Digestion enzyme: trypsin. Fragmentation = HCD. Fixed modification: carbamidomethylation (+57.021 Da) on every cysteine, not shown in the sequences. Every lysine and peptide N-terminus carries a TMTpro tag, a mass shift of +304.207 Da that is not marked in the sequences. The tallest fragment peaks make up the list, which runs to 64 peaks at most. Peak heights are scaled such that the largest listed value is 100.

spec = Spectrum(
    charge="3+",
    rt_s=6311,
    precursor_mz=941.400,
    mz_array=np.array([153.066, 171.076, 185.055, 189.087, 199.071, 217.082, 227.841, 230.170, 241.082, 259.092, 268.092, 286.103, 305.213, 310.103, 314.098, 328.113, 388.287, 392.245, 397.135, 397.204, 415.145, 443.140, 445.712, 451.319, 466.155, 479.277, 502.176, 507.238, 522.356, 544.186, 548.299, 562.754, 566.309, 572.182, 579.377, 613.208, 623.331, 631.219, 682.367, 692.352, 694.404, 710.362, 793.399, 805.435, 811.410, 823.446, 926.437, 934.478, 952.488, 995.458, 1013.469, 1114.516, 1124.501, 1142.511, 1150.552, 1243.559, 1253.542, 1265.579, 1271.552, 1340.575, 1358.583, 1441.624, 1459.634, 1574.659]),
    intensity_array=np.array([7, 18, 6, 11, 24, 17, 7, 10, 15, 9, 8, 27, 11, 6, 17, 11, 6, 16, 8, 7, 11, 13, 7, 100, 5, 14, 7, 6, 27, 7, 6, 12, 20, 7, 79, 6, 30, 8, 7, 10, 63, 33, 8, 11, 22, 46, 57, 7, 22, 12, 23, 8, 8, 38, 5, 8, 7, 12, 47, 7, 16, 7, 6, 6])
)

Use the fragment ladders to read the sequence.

The precursor m/z of 941.400 at charge 3+ translates to a neutral mass of 2821.178 Da.

Beginning at water plus a proton (19.018), read the y ions from the C-terminus:
y1 451.319: +432.301 = K(+304.21)
y2 522.356: +71.037 = A
y3 579.377: +57.021 = G
y4 694.404: +115.027 = D
y5 823.446: +129.042 = E
y6 952.488: +129.042 = E
Last y ion to MH+: 1869.70 = residues not identified by this step

Start at 1.007 (a proton) and follow the b series from the N-terminus:
b1 392.245: +391.238 = S with the terminal +304.21
b2 479.277: +87.032 = S
b3 566.309: +87.032 = S
b4 623.331: +57.022 = G
b5 710.362: +87.031 = S
b6 811.410: +101.048 = T
b7 926.437: +115.027 = D
b8 1013.469: +87.032 = S
b9 1142.511: +129.042 = E
b10 1271.552: +129.041 = E
b11 1358.583: +87.031 = S
b12 1459.634: +101.051 = T
b13 1574.659: +115.025 = D

From b 1574.659, y 952.488 and the neutral mass: 296.05 = residues not identified by this step

From these steps alone: SSSGSTDSEESTD(296.05 Da)EEDGAK.

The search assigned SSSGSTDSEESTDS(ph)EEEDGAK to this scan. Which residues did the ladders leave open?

296.05 = S(ph)E (calculated 296.041)
The whole peptide comes to 2821.180 Da, against 2821.178 measured.

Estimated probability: 99%
Matched peaks: [(171.076, "int ST-H2O"), (189.087, "int ST"), (199.071, "int TD-H2O"), (217.082, "int TD"), (241.082, "int EE-H2O"), (259.092, "int EE"), (305.213, "intact tag"), (392.245, "b1"), (451.319, "y1"), (479.277, "b2"), (522.356, "y2"), (548.299, "b3-H2O"), (566.309, "b3"), (579.377, "y3"), (623.331, "b4"), (682.367, "a5"), (692.352, "b5-H2O"), (694.404, "y4"), (710.362, "b5"), (793.399, "b6-H2O"), (805.435, "y5-H2O"), (811.410, "b6"), (823.446, "y5"), (926.437, "b7"), (934.478, "y6-H2O"), (952.488, "y6"), (995.458, "b8-H2O"), (1013.469, "b8"), (1114.516, "a9"), (1124.501, "b9-H2O"), (1142.511, "b9"), (1150.552, "y8-H3PO4"), (1243.559, "a10"), (1253.542, "b10-H2O"), (1265.579, "y9-H3PO4"), (1271.552, "b10"), (1340.575, "b11-H2O"), (1358.583, "b11"), (1441.624, "b12-H2O"), (1459.634, "b12"), (1574.659, "b13")]